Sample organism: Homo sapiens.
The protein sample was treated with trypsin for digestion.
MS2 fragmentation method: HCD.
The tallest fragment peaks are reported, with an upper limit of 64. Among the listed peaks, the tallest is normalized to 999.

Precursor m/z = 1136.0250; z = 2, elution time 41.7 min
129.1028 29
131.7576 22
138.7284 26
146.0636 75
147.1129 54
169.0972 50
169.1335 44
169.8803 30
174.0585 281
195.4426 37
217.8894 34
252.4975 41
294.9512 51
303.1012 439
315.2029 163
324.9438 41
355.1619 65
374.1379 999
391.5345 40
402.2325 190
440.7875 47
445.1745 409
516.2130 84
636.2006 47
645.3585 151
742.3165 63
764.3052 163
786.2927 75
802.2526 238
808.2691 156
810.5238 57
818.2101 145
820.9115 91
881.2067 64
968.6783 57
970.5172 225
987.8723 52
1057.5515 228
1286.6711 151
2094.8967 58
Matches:
  [Acetyl]-MEAAADGPAETQSPVEKDSPAK (99%)
Modified residues: acetylation on the N-terminus
Molecular formula: C94H151N25O38S
Calculated monoisotopic mass: 2270.0373 Da
Bond coverage: 13 of 21
Precursor neutral mass: 2270.035 Da
Matched peaks: 374.1379 b3, 303.1012 b2, 445.1745 b4, 174.0585 b1, 1057.5515 y10, 970.5172 y9, 402.2325 y4, 315.2029 y3, 1286.6711 y12, 645.3585 y6, 820.9115 y16²⁺, 516.2130 b5, 146.0636 a1, 355.1619 internal GPAE, 147.1129 y1, 169.0972 internal PA, 129.1028 y1-H2O